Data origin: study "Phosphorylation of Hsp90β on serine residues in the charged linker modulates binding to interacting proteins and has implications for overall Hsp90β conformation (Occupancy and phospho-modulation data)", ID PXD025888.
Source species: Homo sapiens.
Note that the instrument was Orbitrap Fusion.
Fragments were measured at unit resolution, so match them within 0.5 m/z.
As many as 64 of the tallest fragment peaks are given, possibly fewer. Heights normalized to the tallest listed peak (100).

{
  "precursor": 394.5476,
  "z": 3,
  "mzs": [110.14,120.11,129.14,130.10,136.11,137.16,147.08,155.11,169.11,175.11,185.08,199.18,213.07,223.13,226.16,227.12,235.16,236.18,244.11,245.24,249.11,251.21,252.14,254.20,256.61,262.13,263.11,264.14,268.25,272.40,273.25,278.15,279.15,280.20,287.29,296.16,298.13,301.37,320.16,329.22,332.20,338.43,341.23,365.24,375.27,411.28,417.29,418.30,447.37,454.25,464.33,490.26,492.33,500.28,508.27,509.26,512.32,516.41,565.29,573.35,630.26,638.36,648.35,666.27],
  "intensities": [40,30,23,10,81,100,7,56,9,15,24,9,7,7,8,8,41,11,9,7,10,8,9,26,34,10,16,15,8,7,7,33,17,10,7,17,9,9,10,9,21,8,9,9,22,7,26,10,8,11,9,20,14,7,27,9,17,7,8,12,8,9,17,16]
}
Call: ER(+10)PDTGVYVK(+8)
Reliability: 99%
Modified residues: a heavy SILAC label on R2 and a heavy SILAC label on K10
Calculated mass: 1180.6207 Da
Error: +0.2 ppm
Protein: Kinesin-like protein KIF3B (KIF3B, O15066)
Species: Homo sapiens
Neutral mass: 1180.621 Da
What each peak is: 137.16 [y1-H2O] | 136.11 [imm Y] | 155.11 [y1] | 278.15 [b2-H2O] | 508.27 [b4] | 417.29 [y3] | 254.20 [y2] | 490.26 [b4-H2O] | 296.16 [b2] | 666.27 [b6] | 573.35 [y5] | 418.30 [y3 isotope] | 509.26 [b4 isotope] | 365.24 [a3] | 268.25 [a2] | 516.41 [y4] | 287.29 [y5++]